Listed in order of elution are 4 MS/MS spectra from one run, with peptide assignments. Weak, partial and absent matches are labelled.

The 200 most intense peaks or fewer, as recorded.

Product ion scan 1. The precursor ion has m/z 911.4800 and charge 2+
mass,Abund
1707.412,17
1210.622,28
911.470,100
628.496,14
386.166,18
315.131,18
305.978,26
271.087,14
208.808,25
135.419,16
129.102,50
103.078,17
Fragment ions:
1210.622  y(11)
315.131  b(3)
386.166  b(4)
Possible peptides:
- ENAALLTANGLHLSQNR (60%)
- anything else (40%)

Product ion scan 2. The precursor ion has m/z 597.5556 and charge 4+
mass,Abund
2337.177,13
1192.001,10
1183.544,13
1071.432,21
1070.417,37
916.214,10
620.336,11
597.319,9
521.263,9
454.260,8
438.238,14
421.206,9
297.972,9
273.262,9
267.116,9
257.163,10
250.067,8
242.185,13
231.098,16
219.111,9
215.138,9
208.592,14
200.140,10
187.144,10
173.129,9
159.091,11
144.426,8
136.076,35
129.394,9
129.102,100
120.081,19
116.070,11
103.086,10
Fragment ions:
438.238  y(4)
1070.417  y(9)
200.140  b(2)
521.263  b(5)
620.336  b(6)
129.102  y(1)-H2O
421.206  y(4)-NH3
120.081  immonium F
136.076  immonium Y
Possible peptides:
- AKYTGVLTELKLPC[+57.0215]EMDFSGK (90%)
Molecular formula: C106H171N25O33S2
Error: +0.9 ppm
Bonds covered: 5 of 20
From protein: Glycine dehydrogenase (decarboxylating), mitochondrial (GLDC, P23378)
Residues the ladder does not order: A1-K2, Y3-G5, L7-L12, P13-D17, F18-K21

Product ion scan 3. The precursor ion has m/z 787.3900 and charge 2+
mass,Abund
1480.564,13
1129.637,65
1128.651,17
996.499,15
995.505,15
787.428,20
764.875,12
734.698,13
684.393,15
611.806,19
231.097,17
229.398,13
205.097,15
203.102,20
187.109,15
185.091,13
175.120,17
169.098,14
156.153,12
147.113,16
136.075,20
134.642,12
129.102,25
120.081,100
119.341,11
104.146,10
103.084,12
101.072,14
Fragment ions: none made
Possible peptides: none found

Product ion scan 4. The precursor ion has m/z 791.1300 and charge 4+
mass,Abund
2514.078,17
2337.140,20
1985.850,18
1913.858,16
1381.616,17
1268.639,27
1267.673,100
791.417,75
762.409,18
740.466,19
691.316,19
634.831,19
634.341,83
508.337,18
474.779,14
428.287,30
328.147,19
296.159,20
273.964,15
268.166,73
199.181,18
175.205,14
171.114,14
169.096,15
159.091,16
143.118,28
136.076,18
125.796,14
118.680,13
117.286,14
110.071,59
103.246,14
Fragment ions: none made
Possible peptides: unidentified

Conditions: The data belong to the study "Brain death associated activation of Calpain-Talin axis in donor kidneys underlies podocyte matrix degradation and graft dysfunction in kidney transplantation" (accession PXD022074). Species of origin: Homo sapiens. Experimental condition: run type: fraction series; material: kidney cortex biopsy, pooled; fraction: gel slice 07. Digested with trypsin. Instrument for these spectra: Q Exactive HF.